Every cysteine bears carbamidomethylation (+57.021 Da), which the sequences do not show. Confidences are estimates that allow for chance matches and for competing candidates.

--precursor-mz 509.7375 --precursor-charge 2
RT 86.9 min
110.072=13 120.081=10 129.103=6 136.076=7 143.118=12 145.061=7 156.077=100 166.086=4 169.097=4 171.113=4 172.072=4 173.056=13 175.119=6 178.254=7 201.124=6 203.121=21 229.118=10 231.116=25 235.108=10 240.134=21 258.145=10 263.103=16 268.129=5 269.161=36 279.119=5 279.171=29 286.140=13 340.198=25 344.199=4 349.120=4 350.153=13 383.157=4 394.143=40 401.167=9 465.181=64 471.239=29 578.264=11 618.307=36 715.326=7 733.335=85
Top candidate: DGIDFMAIH
Conf.: 99%
PTMs: none; Explained intensity: 79%; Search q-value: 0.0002; Precursor neutral mass: 1017.460 Da; Termini: one end was not made by the enzyme
Peak identities:
imm. H: 110.072
imm. F: 120.081
internal GI-CO: 143.118
a2: 145.061
y1: 156.077
internal GI: 171.113
b2: 173.056
internal ID-CO: 201.124
internal ID: 229.118
internal DF-CO: 235.108
a3: 258.145
internal DF: 263.103
b3-H2O: 268.129
y2: 269.161
internal FM: 279.119
b3: 286.140
y3: 340.198
internal FMA: 350.153
b4-H2O: 383.157
internal DFM: 394.143
b4: 401.167
internal DFMA: 465.181
y4: 471.239
y5: 618.307
y6-H2O: 715.326
y6: 733.335

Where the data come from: The origin of the sample is Moorella thermoacetica ATCC 39073. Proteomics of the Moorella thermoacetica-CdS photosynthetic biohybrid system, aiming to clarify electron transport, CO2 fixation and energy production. Protease: trypsin. The instrument was Orbitrap Fusion Lumos, and the fragmentation method was HCD.